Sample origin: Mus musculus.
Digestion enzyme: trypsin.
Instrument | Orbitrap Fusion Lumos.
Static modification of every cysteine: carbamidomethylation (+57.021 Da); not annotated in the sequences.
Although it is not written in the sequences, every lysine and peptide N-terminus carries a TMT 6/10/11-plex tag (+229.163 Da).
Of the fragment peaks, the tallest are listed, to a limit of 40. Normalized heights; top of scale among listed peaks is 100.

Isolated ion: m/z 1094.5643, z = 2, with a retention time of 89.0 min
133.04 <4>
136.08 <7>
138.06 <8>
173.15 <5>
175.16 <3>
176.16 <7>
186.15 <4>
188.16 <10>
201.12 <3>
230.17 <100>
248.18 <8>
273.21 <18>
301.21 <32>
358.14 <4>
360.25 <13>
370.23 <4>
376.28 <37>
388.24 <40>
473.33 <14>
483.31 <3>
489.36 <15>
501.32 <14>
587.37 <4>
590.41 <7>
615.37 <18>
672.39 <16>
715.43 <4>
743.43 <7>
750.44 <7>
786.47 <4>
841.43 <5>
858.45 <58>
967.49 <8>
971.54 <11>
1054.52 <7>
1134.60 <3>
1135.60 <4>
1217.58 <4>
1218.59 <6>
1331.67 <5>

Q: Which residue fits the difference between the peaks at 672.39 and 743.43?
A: The observed gap, 71.04, agrees with the residue mass of alanine (A), 71.04.

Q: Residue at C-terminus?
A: Residue: lysine (K).

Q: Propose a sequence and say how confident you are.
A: ASLNGADIYSGCCTLK
Assignment confidence: 99%

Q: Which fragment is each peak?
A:
133.04,Imm-C(cam)
136.08,Imm-Y
201.12,SL internal
230.17,intact tag
273.21,a(1)
301.21,b(1)
358.14,NGAD internal
360.25,a(2)
370.23,b(2)-H2O
376.28,y(1)
388.24,b(2)
473.33,a(3)
483.31,b(3)-H2O
489.36,y(2)
501.32,b(3)
587.37,a(4)
590.41,y(3)
615.37,b(4)
672.39,b(5)
715.43,a(6)
743.43,b(6)
750.44,y(4)
841.43,b(7)-NH3
858.45,b(7)
967.49,y(6)
971.54,b(8)
1054.52,y(7)
1134.60,b(9)
1135.60,b(9) M+1
1217.58,y(8)

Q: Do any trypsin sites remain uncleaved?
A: There are none.

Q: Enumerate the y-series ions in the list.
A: y1, y2, y3, y4, y6, y7 and y8.